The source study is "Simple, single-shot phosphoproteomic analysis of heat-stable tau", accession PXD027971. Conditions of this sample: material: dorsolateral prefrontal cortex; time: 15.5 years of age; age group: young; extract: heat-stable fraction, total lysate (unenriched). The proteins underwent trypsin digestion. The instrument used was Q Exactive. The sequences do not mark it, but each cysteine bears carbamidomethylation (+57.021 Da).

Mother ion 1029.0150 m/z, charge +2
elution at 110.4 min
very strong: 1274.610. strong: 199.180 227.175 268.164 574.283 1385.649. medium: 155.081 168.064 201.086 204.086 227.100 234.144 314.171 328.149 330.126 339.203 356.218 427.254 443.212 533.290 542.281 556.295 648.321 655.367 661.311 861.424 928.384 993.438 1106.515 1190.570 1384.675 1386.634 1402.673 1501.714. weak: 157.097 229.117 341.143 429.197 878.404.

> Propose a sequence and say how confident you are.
{"LLEAEVQPAIN(deam)TEDADLSK": "very strong"}

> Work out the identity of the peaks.
ion	m/z
y2+	234.144
y5+	533.290
y6+	648.321
y8+	878.404
y9+	993.438
y10+	1106.515
y12+	1274.610
y13+	1402.673
y14+	1501.714
b2+	227.175
b3+	356.218
b4+	427.254
b5+	556.295
b6+	655.367
y13-H2O+	1384.675
y13-NH3+	1385.649
a2+	199.180
internal EA	201.086
internal EV	229.117
internal LEA	314.171
internal EAE	330.126
internal EAEV	429.197
internal LEAE	443.212